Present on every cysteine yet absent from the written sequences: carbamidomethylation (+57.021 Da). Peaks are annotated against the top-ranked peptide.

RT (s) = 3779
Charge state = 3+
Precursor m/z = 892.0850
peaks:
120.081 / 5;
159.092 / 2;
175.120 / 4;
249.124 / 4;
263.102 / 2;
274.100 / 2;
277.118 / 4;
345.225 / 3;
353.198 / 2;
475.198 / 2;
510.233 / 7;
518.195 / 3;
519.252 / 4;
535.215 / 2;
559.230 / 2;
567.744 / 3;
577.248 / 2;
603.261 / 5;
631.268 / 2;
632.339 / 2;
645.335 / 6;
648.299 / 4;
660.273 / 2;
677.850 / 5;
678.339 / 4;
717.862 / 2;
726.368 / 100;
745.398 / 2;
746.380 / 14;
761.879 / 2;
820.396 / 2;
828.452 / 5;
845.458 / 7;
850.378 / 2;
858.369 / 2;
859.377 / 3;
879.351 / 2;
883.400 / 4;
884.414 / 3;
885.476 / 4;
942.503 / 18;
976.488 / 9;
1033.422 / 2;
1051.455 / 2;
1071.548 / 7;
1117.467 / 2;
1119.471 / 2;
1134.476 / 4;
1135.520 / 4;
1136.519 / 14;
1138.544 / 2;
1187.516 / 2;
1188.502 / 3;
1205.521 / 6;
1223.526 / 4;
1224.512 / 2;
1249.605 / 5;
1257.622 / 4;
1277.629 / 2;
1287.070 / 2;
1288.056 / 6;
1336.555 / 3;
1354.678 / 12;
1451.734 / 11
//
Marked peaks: 175.120 is y1, 519.252 is y5, 632.339 is y6, 828.452 is y8, 885.476 is y9, 942.503 is y10, 1071.548 is y11, 1257.622 is y12, 1354.678 is y13, 677.850 is y13++, 1451.734 is y14, 726.368 is y14++, 761.879 is y15++, 475.198 is b5, 879.351 is b9, 1223.526 is b13, 717.862 is y14-NH3++, 1033.422 is b11-H2O, 1134.476 is b12-H2O, 1205.521 is b13-H2O, 510.233 is int PPWE, 159.092 is Imm-W
Hits:
1) MASGQTSSETATAPPWEGGPVLSAADR, probability 99%
Theoretical neutral mass: 2673.2341 Da | Matched intensity: 56% | Bond coverage: 13 of 26 | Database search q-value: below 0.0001 | Species: Mus musculus | Measured neutral mass: 2673.233 Da

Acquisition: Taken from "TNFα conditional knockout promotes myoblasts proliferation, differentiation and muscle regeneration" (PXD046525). The biological material was derived from Mus musculus. Recorded for this sample: material: primary myoblasts; genotype: floxed control (Tnf flox); time: 2 days differentiation; extract: cytoplasmic protein fraction. Enzymatic digestion was performed using trypsin. Run on Orbitrap Exploris 480, fragmented with HCD.